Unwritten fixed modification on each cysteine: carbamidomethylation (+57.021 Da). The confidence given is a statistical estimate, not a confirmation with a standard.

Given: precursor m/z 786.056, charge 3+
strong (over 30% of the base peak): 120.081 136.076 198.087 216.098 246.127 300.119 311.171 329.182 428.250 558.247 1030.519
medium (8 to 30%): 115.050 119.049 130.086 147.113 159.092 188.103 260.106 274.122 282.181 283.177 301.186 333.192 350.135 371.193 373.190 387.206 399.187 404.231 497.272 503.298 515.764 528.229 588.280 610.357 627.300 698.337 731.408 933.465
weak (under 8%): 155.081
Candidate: (+43.01)-ATLVCLISDFYPSDVEVAWK [0.90]
Elemental formula: C108H162N24O33S; Calculated mass: 2355.1457 Da; Share of listed intensity explained: 84%; Bonds covered: 12 of 19; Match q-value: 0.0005; Residues whose order the peaks leave open: L6-Y11, S13-D14, V15-E16
Peak identities:
115.05: b1
120.08: Imm-F
130.09: y1-NH3
136.08: Imm-Y
147.11: y1
159.09: Imm-W
188.10: a2
198.09: b2-H2O
216.10: b2
246.13: internal CL-CO
260.11: internal VC
274.12: internal CL
300.12: internal PSD
301.19: a3
311.17: b3-H2O
329.18: b3
333.19: y2
350.14: internal SDF
373.19: internal LVC
387.21: y3-NH3
399.19: internal PSDV
404.23: y3
428.25: b4
503.30: y4
515.76: y9^2+
528.23: internal PSDVE
588.28: b5
627.30: internal PSDVEV
731.41: y6
933.47: y8
1030.52: y9

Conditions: Taxon: Rattus norvegicus. Recorded for this sample: method: nanoLC-MS/MS, data-dependent acquisition, label-free. The proteins were cleaved with trypsin.